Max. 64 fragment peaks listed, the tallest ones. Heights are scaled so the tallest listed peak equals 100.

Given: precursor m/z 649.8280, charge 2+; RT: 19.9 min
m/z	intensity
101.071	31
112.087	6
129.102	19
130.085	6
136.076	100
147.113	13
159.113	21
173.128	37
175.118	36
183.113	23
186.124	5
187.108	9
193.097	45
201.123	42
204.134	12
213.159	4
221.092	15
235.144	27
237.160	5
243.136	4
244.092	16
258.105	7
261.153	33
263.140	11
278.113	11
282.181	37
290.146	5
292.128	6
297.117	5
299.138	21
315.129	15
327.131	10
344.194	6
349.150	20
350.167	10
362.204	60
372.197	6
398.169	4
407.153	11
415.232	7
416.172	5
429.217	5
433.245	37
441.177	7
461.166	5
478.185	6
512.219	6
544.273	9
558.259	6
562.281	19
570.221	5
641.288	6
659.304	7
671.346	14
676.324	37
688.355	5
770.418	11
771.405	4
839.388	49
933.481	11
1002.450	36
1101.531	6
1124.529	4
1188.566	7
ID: GYQYVLERDR
Probability: 99%
Not ruled out: n/a
Matched intensity: 29%
Cleavages seen: 5 of 9
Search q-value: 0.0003
From protein: Beta-crystallin A2 (Cryba2, Q9JJV1)
Location: 160-169
Organism: Mus musculus
Measured neutral mass: 1297.641 Da
Matched peaks:
Imm-Y	136.076
a2	193.097
y1	175.118
Imm-Q	101.071
b3	349.150
b2	221.092
y5-17	671.346
y7-17	933.481
y6-17	770.418
Imm-R-17	112.087
b4	512.219
y4-17	558.259
y2	290.146
y3-17	429.217
b9	1124.529

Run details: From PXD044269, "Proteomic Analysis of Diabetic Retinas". The sample is from Mus musculus. The proteins were cleaved with trypsin. MS instrument: LTQ Orbitrap Velos | fragmentation: HCD.